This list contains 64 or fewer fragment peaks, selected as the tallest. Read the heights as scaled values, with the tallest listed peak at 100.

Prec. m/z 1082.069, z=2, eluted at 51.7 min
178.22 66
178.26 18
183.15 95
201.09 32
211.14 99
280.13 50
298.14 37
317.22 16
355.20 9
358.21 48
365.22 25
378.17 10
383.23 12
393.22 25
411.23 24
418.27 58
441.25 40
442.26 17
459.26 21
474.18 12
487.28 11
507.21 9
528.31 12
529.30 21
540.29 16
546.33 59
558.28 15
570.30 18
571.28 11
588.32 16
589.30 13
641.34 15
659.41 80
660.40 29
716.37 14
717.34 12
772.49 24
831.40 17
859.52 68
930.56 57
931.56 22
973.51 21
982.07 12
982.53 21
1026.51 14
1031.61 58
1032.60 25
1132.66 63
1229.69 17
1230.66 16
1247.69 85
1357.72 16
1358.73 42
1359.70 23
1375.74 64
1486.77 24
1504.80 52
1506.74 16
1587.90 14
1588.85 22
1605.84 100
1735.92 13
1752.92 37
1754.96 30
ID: EAPLFTEQDTTASILQTGIK
Posterior probability: 99%
Could also be: n/a
Monoisotopic mass: 2162.1107 Da
Bonds covered: 16 of 19
Source protein: Uncharacterized protein (I4F81_006437, A0ACC3C0N1)
Observed mass: 2162.123 Da
Peak assignments:
- 1605.84: y15
- 211.14: internal PL
- 183.15: internal PL-CO
- 1247.69: y12
- 659.41: y6
- 859.52: y8
- 1375.74: y13
- 1132.66: y11
- 546.33: y5
- 1031.61: y10
- 418.27: y4
- 930.56: y9
- 1504.80: y14
- 280.13: b3-H2O
- 358.21: internal PLF
- 1358.73: y13-NH3
- 298.14: b3
- 1752.92: y16
- 201.09: b2
- 393.22: b4-H2O
- 1486.77: y14-H2O
- 411.23: b4
- 772.49: y7
- 973.51: y18-NH3²⁺
- 459.26: internal PLFT
- 529.30: y5-NH3
- 1229.69: y12-H2O
- 1230.66: y12-NH3
- 317.22: y3
- 1357.72: y13-H2O
- 540.29: b5-H2O
- 641.34: b6-H2O
- 716.37: internal PLFTEQ
- 383.23: a4
- 528.31: y5-H2O
- 474.18: internal TEQD
- 378.17: internal FTE

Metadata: Taxon: Pyropia haitanensis. The sample: material: thalli; treatment: hydrated (control). The peptides result from digestion with trypsin. How were the spectra acquired? On Orbitrap Fusion Lumos, using HCD.